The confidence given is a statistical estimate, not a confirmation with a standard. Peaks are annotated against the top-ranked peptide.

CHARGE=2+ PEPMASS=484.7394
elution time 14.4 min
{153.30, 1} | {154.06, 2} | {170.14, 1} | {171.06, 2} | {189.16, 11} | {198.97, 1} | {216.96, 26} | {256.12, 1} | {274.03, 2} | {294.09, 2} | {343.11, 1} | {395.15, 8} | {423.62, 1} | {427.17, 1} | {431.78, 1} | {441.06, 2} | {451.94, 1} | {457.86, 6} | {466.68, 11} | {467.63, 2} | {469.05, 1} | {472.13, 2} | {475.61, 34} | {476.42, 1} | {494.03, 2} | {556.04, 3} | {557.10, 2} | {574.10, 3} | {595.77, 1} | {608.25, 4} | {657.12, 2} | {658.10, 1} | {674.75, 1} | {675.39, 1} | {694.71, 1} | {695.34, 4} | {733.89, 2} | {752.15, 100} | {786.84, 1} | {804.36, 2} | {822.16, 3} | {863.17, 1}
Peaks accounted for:
752.15: y7
475.61: precursor-H2O++
216.96: b2
189.16: a2
395.15: y3
608.25: y5
695.34: y6
574.10: b6
556.04: b6-H2O
822.16: b8
804.36: b8-H2O
Best hit: SEGSNVTFK (confidence 99%)
PTMs: none
Theoretical neutral mass: 967.4611 Da
Explained intensity: 77%
Bond coverage: 5 of 8
Protein match: Leucine--tRNA ligase (leuS, A0A2T5IKM5)
Species: Trichococcus patagoniensis
Precursor neutral mass: 967.464 Da

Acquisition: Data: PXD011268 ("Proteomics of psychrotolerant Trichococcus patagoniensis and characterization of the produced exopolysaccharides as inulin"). The analysed material came from Trichococcus patagoniensis. The sample: strain: DSM 18806T; material: cells; treatment: growth at 0 °C; extract: French press lysate, in-gel tryptic digest; fraction: gel slice a. The sample was digested using trypsin. Measured on LTQ Orbitrap (CID). Fragment masses are of low resolution, good to about 0.5 m/z.